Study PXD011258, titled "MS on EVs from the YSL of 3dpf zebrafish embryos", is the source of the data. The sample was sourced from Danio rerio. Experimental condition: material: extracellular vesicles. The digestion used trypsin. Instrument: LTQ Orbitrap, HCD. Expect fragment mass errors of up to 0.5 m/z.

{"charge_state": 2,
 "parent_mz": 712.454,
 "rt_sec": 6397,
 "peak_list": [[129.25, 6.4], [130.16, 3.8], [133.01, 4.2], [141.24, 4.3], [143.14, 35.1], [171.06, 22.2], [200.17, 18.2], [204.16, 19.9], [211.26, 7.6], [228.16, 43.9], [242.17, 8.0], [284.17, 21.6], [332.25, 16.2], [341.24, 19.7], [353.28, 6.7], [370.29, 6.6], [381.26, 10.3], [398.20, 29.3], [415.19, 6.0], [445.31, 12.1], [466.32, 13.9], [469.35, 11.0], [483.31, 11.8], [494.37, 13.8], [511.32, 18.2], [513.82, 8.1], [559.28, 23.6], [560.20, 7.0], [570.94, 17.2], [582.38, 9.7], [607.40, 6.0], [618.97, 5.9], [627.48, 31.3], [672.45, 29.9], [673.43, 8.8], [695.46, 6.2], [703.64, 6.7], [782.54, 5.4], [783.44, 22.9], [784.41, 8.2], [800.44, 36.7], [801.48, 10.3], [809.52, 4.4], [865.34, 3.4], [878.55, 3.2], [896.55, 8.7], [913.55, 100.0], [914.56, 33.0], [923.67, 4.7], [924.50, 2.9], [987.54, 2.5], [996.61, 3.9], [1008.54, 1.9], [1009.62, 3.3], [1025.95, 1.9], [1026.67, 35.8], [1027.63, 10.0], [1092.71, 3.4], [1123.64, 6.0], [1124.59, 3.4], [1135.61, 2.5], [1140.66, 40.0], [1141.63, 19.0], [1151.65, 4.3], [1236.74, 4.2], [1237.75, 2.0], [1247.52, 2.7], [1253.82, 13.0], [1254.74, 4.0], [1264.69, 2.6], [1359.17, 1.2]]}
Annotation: 332.25: y2; 445.31: y3; 559.28: y4; 672.45: y5; 800.44: y6; 913.55: y7; 1026.67: y8; 513.82: y8²⁺; 1140.66: y9; 570.94: y9²⁺; 1253.82: y10; 627.48: y10²⁺; 171.06: b2; 284.17: b3; 398.20: b4; 511.32: b5; 1092.71: b10; 782.54: y6-H2O; 783.44: y6-NH3; 896.55: y7-NH3; 1008.54: y8-H2O; 1009.62: y8-NH3; 1123.64: y9-NH3; 1236.74: y10-NH3; 381.26: b4-NH3; 494.37: b5-NH3; 607.40: b6-NH3; 143.14: a2; 370.29: a4; 483.31: a5; 703.64: precursor-H2O²⁺; 560.20: y4 isotope; 673.43: y5 isotope; 784.41: y6-NH3 isotope; 801.48: y6 isotope; 914.56: y7 isotope; 1027.63: y8 isotope; 1124.59: y9-NH3 isotope; 1141.63: y9 isotope; 1237.75: y10-NH3 isotope; 1254.74: y10 isotope
Leading candidate: GILNILQLNLK(+57.02)K - 0.70
Precursor neutral mass: 1422.893 Da